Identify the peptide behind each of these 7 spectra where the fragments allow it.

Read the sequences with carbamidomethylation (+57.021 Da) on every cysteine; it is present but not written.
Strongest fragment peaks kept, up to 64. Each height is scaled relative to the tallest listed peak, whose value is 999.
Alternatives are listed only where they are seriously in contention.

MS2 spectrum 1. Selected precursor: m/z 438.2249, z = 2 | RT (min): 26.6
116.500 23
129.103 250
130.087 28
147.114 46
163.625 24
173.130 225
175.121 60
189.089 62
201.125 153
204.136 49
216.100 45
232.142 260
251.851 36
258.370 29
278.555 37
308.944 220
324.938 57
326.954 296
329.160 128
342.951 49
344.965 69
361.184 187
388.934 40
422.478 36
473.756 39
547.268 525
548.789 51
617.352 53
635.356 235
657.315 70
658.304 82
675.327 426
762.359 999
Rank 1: ISQWEGR
Confidence: 0.99
Precursor error: +6.3 ppm
Share of listed intensity explained: 65%
Observed mass: 874.435 Da
Residues whose order the peaks leave open: none
Explained peaks:
173.130 → a2
175.121 → y1
201.125 → b2
216.100 → internal SQ
232.142 → y2
329.160 → y5-H2O++
361.184 → y3
547.268 → y4
657.315 → y5-H2O
658.304 → y5-NH3
675.327 → y5
762.359 → y6

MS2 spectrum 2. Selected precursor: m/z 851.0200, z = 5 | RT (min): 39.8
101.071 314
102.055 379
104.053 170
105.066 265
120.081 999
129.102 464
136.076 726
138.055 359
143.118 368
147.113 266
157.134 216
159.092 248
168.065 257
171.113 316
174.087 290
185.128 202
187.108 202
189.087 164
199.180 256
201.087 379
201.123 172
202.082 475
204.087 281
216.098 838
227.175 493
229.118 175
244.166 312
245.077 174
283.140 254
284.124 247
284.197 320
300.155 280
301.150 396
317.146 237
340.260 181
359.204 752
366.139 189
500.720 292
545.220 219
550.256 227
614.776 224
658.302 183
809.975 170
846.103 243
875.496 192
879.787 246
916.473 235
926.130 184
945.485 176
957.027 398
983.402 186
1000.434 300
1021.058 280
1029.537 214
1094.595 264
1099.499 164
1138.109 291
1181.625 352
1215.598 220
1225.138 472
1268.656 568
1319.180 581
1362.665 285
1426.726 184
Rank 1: NSVDELNNNVEAVSQTSSSSFQYMYLLKDLWQKRQK picked at isotope +1
Confidence: 0.90
Share of listed intensity explained: 73%
Observed mass: 4250.064 Da (M+1 peak)
Residues whose order the peaks leave open: N1-S2, D4-E5, E11-V13, S14-Q15, Y25-Q35
Explained peaks:
101.071 → immonium Q
102.055 → immonium E
104.053 → immonium M
120.081 → immonium F
129.102 → y1-H2O
136.076 → immonium Y
143.118 → internal AV-CO
147.113 → y1
159.092 → immonium W
171.113 → internal AV
174.087 → a2
187.108 → internal SV
189.087 → internal TS
199.180 → internal LL-CO
201.087 → internal EA
201.123 → internal VE-CO
202.082 → b2
216.098 → internal SQ
227.175 → internal LL
229.118 → internal VE
245.077 → internal DE
283.140 → b3-H2O
284.124 → b3-NH3
300.155 → internal VEA
301.150 → b3
317.146 → internal SQT
545.220 → b5
658.302 → b6
809.975 → y12++
846.103 → y20+++
875.496 → y13++
879.787 → y21+++
957.027 → y14++
983.402 → b9-NH3
1000.434 → b9
1021.058 → y15++
1094.595 → y16++
1099.499 → b10
1138.109 → y17++
1181.625 → y18++
1225.138 → y19++
1268.656 → y20++
1319.180 → y21++
1426.726 → y23++

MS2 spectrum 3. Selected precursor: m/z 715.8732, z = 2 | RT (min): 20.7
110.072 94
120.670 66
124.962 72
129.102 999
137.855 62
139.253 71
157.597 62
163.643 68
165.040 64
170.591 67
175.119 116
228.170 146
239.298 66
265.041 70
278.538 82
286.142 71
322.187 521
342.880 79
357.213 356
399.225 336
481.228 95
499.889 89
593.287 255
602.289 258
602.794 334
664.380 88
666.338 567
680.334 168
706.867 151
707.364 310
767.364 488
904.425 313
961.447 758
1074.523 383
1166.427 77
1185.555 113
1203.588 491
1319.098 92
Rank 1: VKELGHSTQQ[+0.9840]FR
Confidence: 0.75
Competing matches: VKELGHSTQ[+0.9840]QFR (prob. 0.25)
Observed mass: 1429.732 Da
Explained peaks (best match):
110.072 → immonium H
175.119 → y1
228.170 → b2
322.187 → y2
357.213 → b3
481.228 → y8++
593.287 → y10-H2O++
602.289 → y10++
602.794 → y10++ isotope
664.380 → b6
666.338 → y11++
680.334 → y5
706.867 → prec-H2O++
707.364 → prec-NH3++
767.364 → y6
904.425 → y7
961.447 → y8
1074.523 → y9
1185.555 → y10-H2O
1203.588 → y10

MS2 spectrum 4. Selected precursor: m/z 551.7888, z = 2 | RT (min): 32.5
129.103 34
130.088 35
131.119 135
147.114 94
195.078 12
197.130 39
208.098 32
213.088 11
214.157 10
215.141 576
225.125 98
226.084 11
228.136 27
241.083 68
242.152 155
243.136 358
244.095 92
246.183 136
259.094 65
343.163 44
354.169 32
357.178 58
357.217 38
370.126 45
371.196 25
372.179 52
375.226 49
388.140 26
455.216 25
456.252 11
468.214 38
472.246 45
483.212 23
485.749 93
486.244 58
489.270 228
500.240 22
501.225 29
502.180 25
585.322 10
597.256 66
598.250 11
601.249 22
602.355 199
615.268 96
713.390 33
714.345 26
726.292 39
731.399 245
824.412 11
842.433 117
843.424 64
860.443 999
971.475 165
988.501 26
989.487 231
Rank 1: LQ[+0.9840]EEINEVK
Confidence: 0.99
Precursor error: +7.0 ppm
Share of listed intensity explained: 81%
Observed mass: 1101.563 Da
Residues whose order the peaks leave open: none
Explained peaks:
129.103 → y1-H2O
130.088 → y1-NH3
147.114 → y1
215.141 → a2
225.125 → b2-H2O
226.084 → internal NE-H2O
228.136 → internal IN
241.083 → internal Q[+0.9840]E-H2O
243.136 → b2
244.095 → internal NE
246.183 → y2
259.094 → internal Q[+0.9840]E
343.163 → internal NEV
354.169 → b3-H2O
357.178 → internal EIN
357.217 → y3-H2O
370.126 → internal Q[+0.9840]EE-H2O
372.179 → b3
375.226 → y3
388.140 → internal Q[+0.9840]EE
456.252 → internal INEV
472.246 → y4-NH3
483.212 → b4-H2O
486.244 → y8-H2O++
489.270 → y4
501.225 → b4
602.355 → y5
713.390 → y6-H2O
731.399 → y6
842.433 → y7-H2O
860.443 → y7
971.475 → y8-H2O
989.487 → y8

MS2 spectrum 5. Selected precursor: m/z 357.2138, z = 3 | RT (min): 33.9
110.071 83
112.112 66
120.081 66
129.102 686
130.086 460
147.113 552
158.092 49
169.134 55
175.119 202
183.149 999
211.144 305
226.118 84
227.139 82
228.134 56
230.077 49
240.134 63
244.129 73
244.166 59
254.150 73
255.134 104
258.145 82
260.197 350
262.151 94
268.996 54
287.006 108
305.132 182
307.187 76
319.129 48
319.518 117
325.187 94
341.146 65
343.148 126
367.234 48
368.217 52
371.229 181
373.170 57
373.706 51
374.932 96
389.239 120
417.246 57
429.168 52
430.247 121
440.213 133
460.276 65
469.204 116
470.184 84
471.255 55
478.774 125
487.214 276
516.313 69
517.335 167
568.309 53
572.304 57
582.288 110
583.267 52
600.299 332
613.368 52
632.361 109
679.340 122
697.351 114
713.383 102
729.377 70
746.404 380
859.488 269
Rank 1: LPLNDKEIK
Confidence: 0.99
Precursor error: +1.5 ppm
Share of listed intensity explained: 66%
Observed mass: 1068.620 Da
Residues whose order the peaks leave open: none
Explained peaks:
129.102 → y1-H2O
130.086 → y1-NH3
147.113 → y1
183.149 → a2
211.144 → b2
228.134 → internal LN
230.077 → internal ND
240.134 → internal KE-H2O
244.129 → internal DK
258.145 → internal KE
260.197 → y2
319.518 → y8+++
325.187 → internal PLN
371.229 → y3-H2O
373.170 → internal DKE
373.706 → y6++
389.239 → y3
430.247 → y7++
440.213 → internal PLND
471.255 → internal LNDK
478.774 → y8++
487.214 → internal NDKE
517.335 → y4
568.309 → internal PLNDK
632.361 → y5
697.351 → internal PLNDKE
729.377 → y6-NH3
746.404 → y6
859.488 → y7

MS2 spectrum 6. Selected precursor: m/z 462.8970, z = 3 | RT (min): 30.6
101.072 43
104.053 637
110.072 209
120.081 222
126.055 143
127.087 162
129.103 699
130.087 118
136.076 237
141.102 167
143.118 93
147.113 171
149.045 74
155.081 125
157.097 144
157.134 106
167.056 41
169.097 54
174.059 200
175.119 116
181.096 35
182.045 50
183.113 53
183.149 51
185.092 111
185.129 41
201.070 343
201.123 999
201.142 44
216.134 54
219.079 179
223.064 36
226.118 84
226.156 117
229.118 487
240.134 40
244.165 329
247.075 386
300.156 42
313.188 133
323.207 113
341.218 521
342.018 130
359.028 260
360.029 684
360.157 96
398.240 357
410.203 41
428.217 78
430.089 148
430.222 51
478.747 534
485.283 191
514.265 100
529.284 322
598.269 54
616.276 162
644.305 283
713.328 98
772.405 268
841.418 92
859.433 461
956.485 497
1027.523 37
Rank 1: MDLAPSKDMGPPK
Confidence: 0.99
Precursor error: +0.6 ppm
Share of listed intensity explained: 71%
Observed mass: 1385.669 Da
Residues whose order the peaks leave open: M1-D2
Explained peaks:
104.053 → immonium M
127.087 → internal GP-CO
129.103 → y1-H2O
130.087 → y1-NH3
141.102 → internal AP-CO
147.113 → y1
155.081 → internal GP
157.097 → internal PS-CO
157.134 → internal LA-CO
169.097 → internal AP
185.092 → internal PS
185.129 → internal LA
201.123 → internal DL-CO
216.134 → internal SK
219.079 → a2
226.156 → y2-H2O
229.118 → internal DL
244.165 → y2
247.075 → b2
300.156 → internal DLA
313.188 → internal PSK
323.207 → y3-H2O
341.218 → y3
360.157 → b3
398.240 → y4
428.217 → internal PSKD
430.222 → y8++
478.747 → y9++
514.265 → y10++
529.284 → y5
616.276 → internal PSKDMG
644.305 → y6
772.405 → y7
841.418 → y8-H2O
859.433 → y8
956.485 → y9
1027.523 → y10

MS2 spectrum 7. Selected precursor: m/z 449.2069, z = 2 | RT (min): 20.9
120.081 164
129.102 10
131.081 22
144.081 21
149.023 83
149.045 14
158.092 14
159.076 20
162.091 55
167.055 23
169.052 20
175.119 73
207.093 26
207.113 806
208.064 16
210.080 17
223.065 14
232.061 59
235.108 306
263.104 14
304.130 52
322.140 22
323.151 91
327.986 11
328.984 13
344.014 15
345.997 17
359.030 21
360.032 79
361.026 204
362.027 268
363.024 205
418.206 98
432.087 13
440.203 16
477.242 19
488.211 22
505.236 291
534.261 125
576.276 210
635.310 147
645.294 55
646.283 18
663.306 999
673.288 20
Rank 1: SFSASGGER
Confidence: 0.99
Precursor error: +0.5 ppm
Share of listed intensity explained: 68%
Observed mass: 896.399 Da
Residues whose order the peaks leave open: S1-F2, G6-E8
Explained peaks:
120.081 → immonium F
131.081 → internal SA-CO
158.092 → y1-NH3
159.076 → internal SA
175.119 → y1
207.113 → a2
235.108 → b2
304.130 → b3-H2O
322.140 → b3
323.151 → y7-H2O++
418.206 → y4
440.203 → prec-H2O++
488.211 → y5-NH3
505.236 → y5
576.276 → y6
645.294 → y7-H2O
646.283 → y7-NH3
663.306 → y7

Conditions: Sample from Homo sapiens. Cleavage enzyme: trypsin. For these spectra the fragmentation method was HCD.